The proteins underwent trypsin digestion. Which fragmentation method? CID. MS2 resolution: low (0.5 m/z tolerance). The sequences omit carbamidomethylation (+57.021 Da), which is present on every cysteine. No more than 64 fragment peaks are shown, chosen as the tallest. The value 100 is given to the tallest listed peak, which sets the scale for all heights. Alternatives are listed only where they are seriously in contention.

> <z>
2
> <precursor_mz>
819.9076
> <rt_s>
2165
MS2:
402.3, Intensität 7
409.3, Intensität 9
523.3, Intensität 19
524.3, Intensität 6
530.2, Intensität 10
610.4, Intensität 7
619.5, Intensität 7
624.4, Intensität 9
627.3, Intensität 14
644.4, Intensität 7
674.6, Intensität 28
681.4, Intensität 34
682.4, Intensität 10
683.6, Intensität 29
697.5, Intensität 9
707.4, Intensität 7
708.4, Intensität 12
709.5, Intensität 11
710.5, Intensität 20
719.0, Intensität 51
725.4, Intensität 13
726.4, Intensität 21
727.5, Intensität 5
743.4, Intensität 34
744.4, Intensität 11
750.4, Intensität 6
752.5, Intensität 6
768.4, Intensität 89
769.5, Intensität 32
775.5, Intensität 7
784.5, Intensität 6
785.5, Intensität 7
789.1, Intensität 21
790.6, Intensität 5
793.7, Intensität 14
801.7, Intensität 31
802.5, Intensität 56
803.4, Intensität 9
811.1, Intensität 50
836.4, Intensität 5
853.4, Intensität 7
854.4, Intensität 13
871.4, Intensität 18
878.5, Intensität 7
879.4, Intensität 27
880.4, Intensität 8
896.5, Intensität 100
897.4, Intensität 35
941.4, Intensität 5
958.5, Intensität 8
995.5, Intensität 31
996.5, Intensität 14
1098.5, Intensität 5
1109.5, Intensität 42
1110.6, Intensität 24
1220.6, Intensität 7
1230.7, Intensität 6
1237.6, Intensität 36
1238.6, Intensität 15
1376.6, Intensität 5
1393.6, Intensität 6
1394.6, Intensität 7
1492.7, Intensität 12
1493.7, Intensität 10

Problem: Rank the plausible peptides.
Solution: {"TTAQQNVQSGTNYVK": "99%"}

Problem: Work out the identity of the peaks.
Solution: {"y3": 409.3, "y4": 523.3, "y5": 624.4, "y6": 681.4, "y7": 768.4, "y8": 896.5, "y9": 995.5, "y10": 1109.5, "y11": 1237.6, "y11++": 619.5, "y12++": 683.6, "y13++": 719.0, "b4": 402.3, "b5": 530.2, "b6": 644.4, "b7": 743.4, "b8": 871.4, "b9": 958.5, "b12": 1230.7, "b13": 1393.6, "b14": 1492.7, "y7-H2O": 750.4, "y8-H2O": 878.5, "y8-NH3": 879.4, "y11-NH3": 1220.6, "y11-H2O++": 610.4, "b6-NH3": 627.3, "b7-H2O": 725.4, "b7-NH3": 726.4, "b8-H2O": 853.4, "b8-NH3": 854.4, "b9-NH3": 941.4, "b11-H2O": 1098.5, "b13-NH3": 1376.6, "precursor-H2O++": 811.1, "y4 isotope": 524.3, "y6 isotope": 682.4, "b7-NH3 isotope": 727.5, "b7 isotope": 744.4, "y7 isotope": 769.5, "y8-NH3 isotope": 880.4, "y8 isotope": 897.4, "y9 isotope": 996.5, "y10 isotope": 1110.6, "y11 isotope": 1238.6, "b14 isotope": 1493.7}

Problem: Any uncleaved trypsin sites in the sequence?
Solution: It has none.

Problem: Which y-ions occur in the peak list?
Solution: y3, y4, y5, y6, y7, y8, y9, y10, y11, y12 and y13.